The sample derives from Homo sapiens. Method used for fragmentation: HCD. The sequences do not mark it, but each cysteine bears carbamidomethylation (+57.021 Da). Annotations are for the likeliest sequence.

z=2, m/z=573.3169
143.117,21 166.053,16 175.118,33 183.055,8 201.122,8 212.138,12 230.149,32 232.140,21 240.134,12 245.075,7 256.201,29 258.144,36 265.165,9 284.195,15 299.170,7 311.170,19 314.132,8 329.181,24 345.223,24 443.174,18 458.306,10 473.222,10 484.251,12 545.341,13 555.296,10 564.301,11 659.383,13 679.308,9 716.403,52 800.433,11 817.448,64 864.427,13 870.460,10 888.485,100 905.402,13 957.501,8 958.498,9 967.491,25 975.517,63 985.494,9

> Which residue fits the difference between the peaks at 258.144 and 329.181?
It works out to 71.037, which fits alanine (A) (residue mass 71.037).

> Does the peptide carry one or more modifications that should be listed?
Yes, the peptide carries acetylation on the N-terminus.

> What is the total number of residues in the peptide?
11 amino acid residues.

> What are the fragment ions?
888.485 → y9
817.448 → y8
975.517 → y10
716.403 → y7
258.144 → b2
175.118 → y1
230.149 → a2
345.223 → y3
329.181 → b3
232.140 → y2
143.117 → a1
311.170 → b3-H2O
284.195 → internal ILG
659.383 → y6
545.341 → y5
240.134 → b2-H2O
458.306 → y4
958.498 → y10-NH3
957.501 → y10-H2O
201.122 → internal SI

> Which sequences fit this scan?
[Acetyl]-KSATGNSILGR
Confidence: 0.98
Lower-ranked matches: -

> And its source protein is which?
GTPase IMAP family member 4 (GIMAP4, Q9NUV9), residues 43 to 53 (not unique: other genes encoding it, 1).